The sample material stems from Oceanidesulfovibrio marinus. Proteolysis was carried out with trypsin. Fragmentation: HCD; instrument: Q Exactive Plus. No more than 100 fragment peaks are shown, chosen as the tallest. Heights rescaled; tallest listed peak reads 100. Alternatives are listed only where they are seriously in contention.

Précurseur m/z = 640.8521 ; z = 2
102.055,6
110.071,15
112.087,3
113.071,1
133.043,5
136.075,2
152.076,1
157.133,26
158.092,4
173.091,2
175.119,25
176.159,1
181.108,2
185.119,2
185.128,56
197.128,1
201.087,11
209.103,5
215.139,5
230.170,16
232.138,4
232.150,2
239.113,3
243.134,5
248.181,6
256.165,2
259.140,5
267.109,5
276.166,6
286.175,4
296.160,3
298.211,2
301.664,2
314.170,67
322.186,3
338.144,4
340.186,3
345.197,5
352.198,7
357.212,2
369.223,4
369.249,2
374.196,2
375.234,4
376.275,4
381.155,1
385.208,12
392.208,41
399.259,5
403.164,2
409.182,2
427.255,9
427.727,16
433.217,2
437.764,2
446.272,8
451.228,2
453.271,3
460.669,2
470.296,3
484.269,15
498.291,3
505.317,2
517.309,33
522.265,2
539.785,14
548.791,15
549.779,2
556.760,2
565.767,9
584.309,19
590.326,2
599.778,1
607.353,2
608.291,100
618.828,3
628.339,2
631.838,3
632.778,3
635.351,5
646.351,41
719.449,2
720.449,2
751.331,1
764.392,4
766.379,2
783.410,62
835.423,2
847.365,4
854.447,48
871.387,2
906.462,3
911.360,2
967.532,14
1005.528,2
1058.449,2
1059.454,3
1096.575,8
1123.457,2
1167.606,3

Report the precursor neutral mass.
That works out to 1279.690 Da: (m/z − 1.00728) × 2.

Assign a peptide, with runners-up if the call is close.
* LAELAHEAAVTR, 0.99

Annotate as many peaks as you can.
175.119 [y1+], 276.166 [y2+], 375.234 [y3+], 446.272 [y4+], 517.309 [y5+], 646.351 [y6+], 783.410 [y7+], 392.208 [y7++], 854.447 [y8+], 427.727 [y8++], 967.532 [y9+], 484.269 [y9++], 1096.575 [y10+], 548.791 [y10++], 1167.606 [y11+], 584.309 [y11++], 185.128 [b2+], 314.170 [b3+], 427.255 [b4+], 498.291 [b5+], 635.351 [b6+], 764.392 [b7+], 835.423 [b8+], 906.462 [b9+], 1005.528 [b10+], 158.092 [y1-NH3+], 259.140 [y2-NH3+], 628.339 [y6-H2O+], 766.379 [y7-NH3+], 539.785 [y10-H2O++], 296.160 [b3-H2O+], 157.133 [a2+], 286.175 [a3+], 399.259 [a4+], 470.296 [a5+], 607.353 [a6+], 173.091 [internal AE-CO], 181.108 [internal AH-CO], 201.087 [internal AE], 209.103 [internal AH], 215.139 [internal EL-CO], 239.113 [internal HE-CO], 243.134 [internal EL], 267.109 [internal HE], 322.186 [internal LAH], 338.144 [internal AHE], 385.208 [internal AELA], 409.182 [internal AHEA], 451.228 [internal ELAH], 102.055 [immonium E], 110.071 [immonium H], 112.087 [immonium R-NH3]

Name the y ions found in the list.
y1, y2, y3, y4, y5, y6, y7, y8, y9, y10 and y11.

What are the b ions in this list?
b2, b3, b4, b5, b6, b7, b8, b9 and b10.

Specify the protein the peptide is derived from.
diguanylate cyclase (DQK91_18585, A0A6P1ZFY3), residues 214 to 225; it is shared, with other genes numbering 1.